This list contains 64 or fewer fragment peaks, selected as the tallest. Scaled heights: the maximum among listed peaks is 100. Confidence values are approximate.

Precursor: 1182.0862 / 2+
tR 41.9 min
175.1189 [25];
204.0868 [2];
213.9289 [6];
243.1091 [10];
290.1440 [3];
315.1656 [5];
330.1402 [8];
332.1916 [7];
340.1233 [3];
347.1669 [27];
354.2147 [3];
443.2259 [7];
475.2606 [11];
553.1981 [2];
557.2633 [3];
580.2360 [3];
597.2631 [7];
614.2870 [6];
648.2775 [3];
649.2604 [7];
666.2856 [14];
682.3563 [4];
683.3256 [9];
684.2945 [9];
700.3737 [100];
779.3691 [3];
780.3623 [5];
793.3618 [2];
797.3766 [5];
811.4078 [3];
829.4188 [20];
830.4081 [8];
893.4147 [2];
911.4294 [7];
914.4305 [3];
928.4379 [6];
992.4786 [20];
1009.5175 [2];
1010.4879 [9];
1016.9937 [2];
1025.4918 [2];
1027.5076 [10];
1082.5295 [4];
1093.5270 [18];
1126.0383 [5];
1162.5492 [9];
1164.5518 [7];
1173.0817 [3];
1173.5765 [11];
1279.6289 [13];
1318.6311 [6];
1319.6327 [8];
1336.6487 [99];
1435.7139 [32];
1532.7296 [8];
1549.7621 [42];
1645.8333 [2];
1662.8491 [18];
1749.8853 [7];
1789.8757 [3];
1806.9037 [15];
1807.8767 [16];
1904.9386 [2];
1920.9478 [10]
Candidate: ISNQNGSLNVGVSTYEPQKGDR (confidence 0.99)
Modified residues: none; Chemical formula: C98H159N31O37; Monoisotopic mass: 2362.1513 Da; Precursor error: +2.8 ppm; Protein match: Transcobalamin-like C-terminal domain-containing protein (DPMN_089122, A0A9D4KVD0); Protein positions: 110-131; Organism: Dreissena polymorpha; Order taken from the database: I1-N3, V12-S13, P17-Q18
Identified fragments:
y1+ 175.1189
y2+ 290.1440
y3+ 347.1669
y4+ 475.2606
y6+ 700.3737
y7+ 829.4188
y8+ 992.4786
y9+ 1093.5270
y11+ 1279.6289
y12+ 1336.6487
y13+ 1435.7139
y14+ 1549.7621
y15+ 1662.8491
y16+ 1749.8853
y17+ 1806.9037
y18+ 1920.9478
b3+ 315.1656
b4+ 443.2259
b5+ 557.2633
b6+ 614.2870
b9+ 928.4379
b10+ 1027.5076
y3-NH3+ 330.1402
y6-H2O+ 682.3563
y7-H2O+ 811.4078
y10-H2O+ 1162.5492
y12-H2O+ 1318.6311
y12-NH3+ 1319.6327
y14-NH3+ 1532.7296
y15-NH3+ 1645.8333
y17-NH3+ 1789.8757
b6-NH3+ 597.2631
b7-NH3+ 684.2945
b8-NH3+ 797.3766
b9-NH3+ 911.4294
b10-H2O+ 1009.5175
b10-NH3+ 1010.4879
precursor-H2O++ 1173.0817
precursor-NH3++ 1173.5765
NQ internal 243.1091
PQK internal 354.2147

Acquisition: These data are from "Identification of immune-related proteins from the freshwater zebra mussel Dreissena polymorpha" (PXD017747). Source species: Dreissena polymorpha. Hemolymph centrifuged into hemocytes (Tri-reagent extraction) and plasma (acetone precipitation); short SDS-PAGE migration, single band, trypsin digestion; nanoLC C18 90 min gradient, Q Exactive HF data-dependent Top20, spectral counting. Proteins were digested with trypsin. MS/MS acquired on Q Exactive HF.